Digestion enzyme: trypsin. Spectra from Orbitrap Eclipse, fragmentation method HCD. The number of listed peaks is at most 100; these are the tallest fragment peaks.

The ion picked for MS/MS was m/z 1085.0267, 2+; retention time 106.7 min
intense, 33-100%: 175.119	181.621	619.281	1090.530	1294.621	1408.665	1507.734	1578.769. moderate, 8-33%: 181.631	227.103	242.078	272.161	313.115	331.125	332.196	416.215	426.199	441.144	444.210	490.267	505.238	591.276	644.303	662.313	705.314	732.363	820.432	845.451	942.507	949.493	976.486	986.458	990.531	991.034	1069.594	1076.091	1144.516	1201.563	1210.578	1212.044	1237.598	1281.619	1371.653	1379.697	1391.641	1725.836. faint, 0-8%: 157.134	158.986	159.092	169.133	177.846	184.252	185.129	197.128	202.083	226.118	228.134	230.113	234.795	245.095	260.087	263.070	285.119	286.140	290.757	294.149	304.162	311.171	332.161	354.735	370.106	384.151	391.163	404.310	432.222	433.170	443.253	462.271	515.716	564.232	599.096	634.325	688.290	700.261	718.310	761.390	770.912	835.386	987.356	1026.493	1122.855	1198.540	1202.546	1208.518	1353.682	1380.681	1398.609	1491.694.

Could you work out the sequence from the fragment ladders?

Converting the precursor at m/z 1085.0267 (2+) to neutral mass gives 2168.039 Da.

y ions read from the C-terminal end; the starting point is water plus a proton (19.018):
y1 175.119: +156.101 = R
y2 304.162: +129.043 = E
y(n) 505.238: +201.076 = perhaps N + S (order unknown)
y(n) 619.281: +114.043 = N
y(n) 732.363: +113.082 = L/I
y(n) 845.451: +113.088 = L/I
y(n) 976.486: +131.035 = M
y(n) 1090.530: +114.044 = N
y(n) 1237.598: +147.068 = F
y(n) 1294.621: +57.023 = G
y(n) 1408.665: +114.044 = N
y(n) 1507.734: +99.069 = V
y(n) 1578.769: +71.035 = A
y(n) 1725.836: +147.067 = F
How far from the last y ion to MH+? 443.21 = residues left unassigned

Here is the b series, read from the N-terminus and starting from a proton (1.007):
b(n) 260.087: +259.080 = perhaps C(+57.02) + V, or M + Q (order unknown)
b(n) 331.125: +71.038 = A
b(n) 444.210: +113.085 = L/I
b(n) 591.276: +147.066 = F
b(n) 662.313: +71.037 = A
b(n) 761.390: +99.077 = V

Putting the steps together: [259.080 Da]ALFAVNGFNMLLN[201.076 Da]ER. This is not a full sequence. I and L are not distinguished.

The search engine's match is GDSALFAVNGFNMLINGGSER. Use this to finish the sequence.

GDS weighs 259.080, for the gap of 259.080.
GGS weighs 201.075, for the gap of 201.076.
The peptide's calculated mass is 2168.032 Da.

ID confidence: 0.99
What each peak is: 175.119 -> y1, 304.162 -> y2, 505.238 -> y5, 619.281 -> y6, 732.363 -> y7, 845.451 -> y8, 976.486 -> y9, 1090.530 -> y10, 1237.598 -> y11, 1294.621 -> y12, 1408.665 -> y13, 1507.734 -> y14, 1578.769 -> y15, 1725.836 -> y16, 260.087 -> b3, 331.125 -> b4, 444.210 -> b5, 591.276 -> b6, 662.313 -> b7, 761.390 -> b8, 1391.641 -> y13-17, 242.078 -> b3-18, 313.115 -> b4-18, 426.199 -> b5-18, 644.303 -> b7-18, 416.215 -> a5, 157.134 -> AL-28 internal, 185.129 -> AL internal, 202.083 -> GGS internal, 228.134 -> IN internal, 272.161 -> SAL internal, 332.196 -> ALF internal, 432.222 -> FAVN internal